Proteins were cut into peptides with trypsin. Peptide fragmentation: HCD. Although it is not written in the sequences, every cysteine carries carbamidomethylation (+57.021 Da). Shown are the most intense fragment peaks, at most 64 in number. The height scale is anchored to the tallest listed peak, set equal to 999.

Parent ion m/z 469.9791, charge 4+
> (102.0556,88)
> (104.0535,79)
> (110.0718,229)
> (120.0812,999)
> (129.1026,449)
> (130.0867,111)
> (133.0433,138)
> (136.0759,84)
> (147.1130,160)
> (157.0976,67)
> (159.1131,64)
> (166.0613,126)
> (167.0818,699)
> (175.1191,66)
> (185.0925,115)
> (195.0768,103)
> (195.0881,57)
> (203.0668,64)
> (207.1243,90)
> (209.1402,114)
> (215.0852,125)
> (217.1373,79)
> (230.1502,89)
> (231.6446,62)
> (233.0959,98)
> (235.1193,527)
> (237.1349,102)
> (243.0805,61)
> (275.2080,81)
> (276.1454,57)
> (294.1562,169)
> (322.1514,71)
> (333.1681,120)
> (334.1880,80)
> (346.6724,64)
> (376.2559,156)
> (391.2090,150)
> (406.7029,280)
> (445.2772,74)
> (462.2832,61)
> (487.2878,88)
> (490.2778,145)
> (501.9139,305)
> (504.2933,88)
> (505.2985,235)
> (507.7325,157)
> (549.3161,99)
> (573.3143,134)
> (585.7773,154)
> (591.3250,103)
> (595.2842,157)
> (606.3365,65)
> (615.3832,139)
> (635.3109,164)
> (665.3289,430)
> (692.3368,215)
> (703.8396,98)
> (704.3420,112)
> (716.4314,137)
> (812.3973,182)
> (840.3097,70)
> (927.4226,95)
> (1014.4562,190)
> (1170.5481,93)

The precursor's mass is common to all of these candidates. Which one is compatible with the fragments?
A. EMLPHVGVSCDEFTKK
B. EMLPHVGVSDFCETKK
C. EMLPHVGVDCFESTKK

B (EMLPHVGVSDFCETKK).

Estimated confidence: very strong
Annotation: a1 at 102.0556; imm M at 104.0535; imm H at 110.0718; imm F at 120.0812; y1-H2O at 129.1026; y1-NH3 at 130.0867; imm C(cam) at 133.0433; y1 at 147.1130; internal-VG at 157.0976; internal-SD at 203.0668; internal-PH-CO at 207.1243; internal-HV-CO at 209.1402; internal-TK at 230.1502; a2 at 233.0959; internal-PH at 235.1193; internal-HV at 237.1349; b2-H2O at 243.0805; y2 at 275.2080; internal-HVG at 294.1562; y5 2+ at 333.1681; internal-PHV at 334.1880; y3 at 376.2559; internal-PHVG at 391.2090; y6 2+ at 406.7029; y4-H2O at 487.2878; internal-PHVGV at 490.2778; y13 3+ at 501.9139; y4 at 505.2985; y8 2+ at 507.7325; y10 2+ at 585.7773; y11 2+ at 635.3109; y5 at 665.3289; y12 2+ at 703.8396; y12 2+ 13C at 704.3420; y6 at 812.3973; y7 at 927.4226; y8 at 1014.4562; y10 at 1170.5481